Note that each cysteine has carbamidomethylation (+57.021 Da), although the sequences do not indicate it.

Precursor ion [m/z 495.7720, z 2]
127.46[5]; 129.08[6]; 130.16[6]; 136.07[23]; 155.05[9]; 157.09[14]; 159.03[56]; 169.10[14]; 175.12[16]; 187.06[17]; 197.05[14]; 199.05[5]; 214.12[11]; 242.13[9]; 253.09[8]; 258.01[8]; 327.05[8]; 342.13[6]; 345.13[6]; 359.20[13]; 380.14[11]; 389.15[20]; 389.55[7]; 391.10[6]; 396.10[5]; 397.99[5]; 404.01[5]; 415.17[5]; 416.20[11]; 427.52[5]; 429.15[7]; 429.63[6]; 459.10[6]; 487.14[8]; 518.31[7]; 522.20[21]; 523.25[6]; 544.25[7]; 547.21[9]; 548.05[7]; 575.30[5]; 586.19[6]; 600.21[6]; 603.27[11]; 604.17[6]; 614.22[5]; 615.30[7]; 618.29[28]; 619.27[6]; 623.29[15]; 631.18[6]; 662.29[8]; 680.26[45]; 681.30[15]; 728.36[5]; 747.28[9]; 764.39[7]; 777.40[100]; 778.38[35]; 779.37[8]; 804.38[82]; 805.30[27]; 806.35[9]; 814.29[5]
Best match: VNPGTYALR
Confidence in the match: secure, 99%
Theoretical neutral mass: 989.5294 Da | Explained intensity: 43% | Protein match: Glycosyl hydrolase-like 10 domain-containing protein (Tery_2822, Q110S6) | Measured neutral mass: 989.529 Da | Order not fixed by the main ion series: V1-N2, A7-L8
Peak assignments: 175.12 (y1), 359.20 (y3), 522.20 (y4), 623.29 (y5), 680.26 (y6), 777.40 (y7), 389.15 (y7++), 214.12 (b2), 157.09 (y1-H2O), 342.13 (y3-NH3), 662.29 (y6-H2O), 197.05 (b2-NH3), 614.22 (b6-H2O), 615.30 (b6-NH3), 136.07 (imm(Y)), 523.25 (y4 iso1), 681.30 (y6 iso1), 778.38 (y7 iso1)

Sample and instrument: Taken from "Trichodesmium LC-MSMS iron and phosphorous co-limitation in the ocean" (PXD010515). Sample origin: Trichodesmium erythraeum IMS101. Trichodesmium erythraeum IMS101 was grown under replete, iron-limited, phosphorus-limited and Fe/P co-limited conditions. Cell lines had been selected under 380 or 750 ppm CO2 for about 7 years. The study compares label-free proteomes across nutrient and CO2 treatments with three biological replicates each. Conditions of this sample: strain: IMS101. Digestion of the proteins employed trypsin. Acquired on Orbitrap Fusion. The fragment scans are low resolution (about ±0.5 m/z).